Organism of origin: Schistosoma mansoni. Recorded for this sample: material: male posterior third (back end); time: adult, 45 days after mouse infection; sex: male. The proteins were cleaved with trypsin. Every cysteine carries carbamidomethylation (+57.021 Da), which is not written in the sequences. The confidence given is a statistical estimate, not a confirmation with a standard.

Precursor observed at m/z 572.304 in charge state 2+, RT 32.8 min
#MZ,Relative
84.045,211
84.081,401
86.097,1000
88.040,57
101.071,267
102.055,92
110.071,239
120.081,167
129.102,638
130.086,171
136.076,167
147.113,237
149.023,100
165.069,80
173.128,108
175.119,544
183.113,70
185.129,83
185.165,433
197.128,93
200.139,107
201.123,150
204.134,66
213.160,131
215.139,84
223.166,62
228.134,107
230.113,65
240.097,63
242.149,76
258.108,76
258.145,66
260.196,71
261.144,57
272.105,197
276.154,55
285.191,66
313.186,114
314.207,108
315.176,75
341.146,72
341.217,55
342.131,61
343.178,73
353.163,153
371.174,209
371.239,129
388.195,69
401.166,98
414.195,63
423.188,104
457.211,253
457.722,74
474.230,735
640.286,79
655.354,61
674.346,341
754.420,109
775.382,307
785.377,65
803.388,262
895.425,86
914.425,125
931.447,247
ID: LVQETVPSDR (prob. 99%)
Modified residues: none | Matched intensity: 42% | Measured neutral mass: 1142.593 Da | Stretches of unproven order: L1-V2, T5-V6, P7-D9
What each peak is:
| m/z | ion |
|---|---|
| 175.119 | y1 |
| 474.230 | y4 |
| 674.346 | y6 |
| 803.388 | y7 |
| 931.447 | y8 |
| 213.160 | b2 |
| 341.217 | b3 |
| 785.377 | y7-18 |
| 914.425 | y8-17 |
| 185.165 | a2 |
| 84.045 | Imm-E-18 |
| 86.097 | Imm-L/I |
| 88.040 | Imm-D |
| 101.071 | Imm-Q |
| 102.055 | Imm-E |